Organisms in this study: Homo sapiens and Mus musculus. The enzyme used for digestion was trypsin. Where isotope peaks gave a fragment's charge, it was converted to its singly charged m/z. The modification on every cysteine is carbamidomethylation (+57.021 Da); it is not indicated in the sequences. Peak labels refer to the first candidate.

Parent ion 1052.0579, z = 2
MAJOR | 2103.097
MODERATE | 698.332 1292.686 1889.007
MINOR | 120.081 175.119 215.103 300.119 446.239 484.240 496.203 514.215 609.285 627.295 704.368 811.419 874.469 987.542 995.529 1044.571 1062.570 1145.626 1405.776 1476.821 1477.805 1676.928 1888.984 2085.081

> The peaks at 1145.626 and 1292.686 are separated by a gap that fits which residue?
With a residue mass of 147.068, phenylalanine (F) matches the gap of 147.060.

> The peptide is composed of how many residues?
It has 20 residues.

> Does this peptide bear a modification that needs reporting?
Yes, this peptide carries acetylation on the N-terminus.

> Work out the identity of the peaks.
175.119 y1 +R, 704.368 y6, 874.469 y8 +GL, 1044.571 y10 +GL, 1145.626 y11 +T, 1292.686 y12 +F, 1405.776 y13 +L, 1476.821 y14 +A, 1676.928 y16 +SL, 1889.007 y18 +PD, 995.529 y19^2 +T, 215.103 b2 +[+42.0106]-AT, 514.215 b5 +PDS, 627.295 b6 +L, 698.332 b7 +A, 811.419 b8 +L, 496.203 b5-H2O, 609.285 b6-H2O, 2103.097 precursor, 300.119 int. PDS, 484.240 int. PDSLA, 120.081 imm(F)

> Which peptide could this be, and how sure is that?
[+42.0106]-ATPDSLALFTGLGLSENKAR
Confidence: 99%